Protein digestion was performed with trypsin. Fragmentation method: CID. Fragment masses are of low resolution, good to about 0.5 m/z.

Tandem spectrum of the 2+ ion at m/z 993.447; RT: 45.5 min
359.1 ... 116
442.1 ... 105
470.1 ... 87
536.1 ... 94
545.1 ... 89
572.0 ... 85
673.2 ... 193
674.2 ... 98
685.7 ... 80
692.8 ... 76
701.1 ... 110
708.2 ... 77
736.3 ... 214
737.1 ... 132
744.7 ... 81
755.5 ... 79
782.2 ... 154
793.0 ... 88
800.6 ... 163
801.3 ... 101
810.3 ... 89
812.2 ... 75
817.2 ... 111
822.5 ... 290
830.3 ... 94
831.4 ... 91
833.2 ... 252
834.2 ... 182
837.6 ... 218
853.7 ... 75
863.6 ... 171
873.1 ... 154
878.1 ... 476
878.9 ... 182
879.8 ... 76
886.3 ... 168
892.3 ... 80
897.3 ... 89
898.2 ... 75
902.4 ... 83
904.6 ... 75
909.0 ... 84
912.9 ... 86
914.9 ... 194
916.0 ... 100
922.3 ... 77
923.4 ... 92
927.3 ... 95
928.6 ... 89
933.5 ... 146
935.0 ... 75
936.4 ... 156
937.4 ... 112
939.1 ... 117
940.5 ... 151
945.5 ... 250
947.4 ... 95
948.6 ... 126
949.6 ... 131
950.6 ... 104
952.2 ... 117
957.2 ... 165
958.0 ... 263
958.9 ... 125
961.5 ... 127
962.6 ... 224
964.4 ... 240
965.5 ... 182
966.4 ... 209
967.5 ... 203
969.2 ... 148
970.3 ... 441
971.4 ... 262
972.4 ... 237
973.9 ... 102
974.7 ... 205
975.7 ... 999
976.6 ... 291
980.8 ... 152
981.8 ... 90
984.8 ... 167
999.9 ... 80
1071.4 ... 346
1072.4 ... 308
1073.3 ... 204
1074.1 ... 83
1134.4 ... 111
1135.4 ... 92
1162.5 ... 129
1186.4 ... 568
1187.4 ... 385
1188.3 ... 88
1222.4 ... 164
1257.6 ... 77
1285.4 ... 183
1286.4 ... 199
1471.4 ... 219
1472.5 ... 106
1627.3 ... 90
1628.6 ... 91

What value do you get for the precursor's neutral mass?
A neutral mass of 1984.879 Da follows from (m/z − 1.00728) × 2.

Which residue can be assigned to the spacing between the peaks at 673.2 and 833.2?
The match is cysteine (C) with carbamidomethylation: gap 160.0, residue mass 160.0.

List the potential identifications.
ITQGDWVDTHC(cam)QWSPR
ID confidence: 99%

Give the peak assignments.
1186.4: y9 | 970.3: y7 | 1187.4: y9 13C | 1071.4: y8 | 822.5: y13²⁺ | 971.4: y7 13C | 833.2: y6 | 1471.4: y11 | 736.3: y11²⁺ | 673.2: y5 | 1285.4: y10 | 886.3: y14²⁺ | 782.2: b7-H2O | 952.2: y7-H2O | 359.1: y3 | 701.1: b6 | 1472.5: y11 13C | 674.2: y5 13C | 897.3: b8-H2O | 545.1: y4

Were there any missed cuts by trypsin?
Zero missed sites.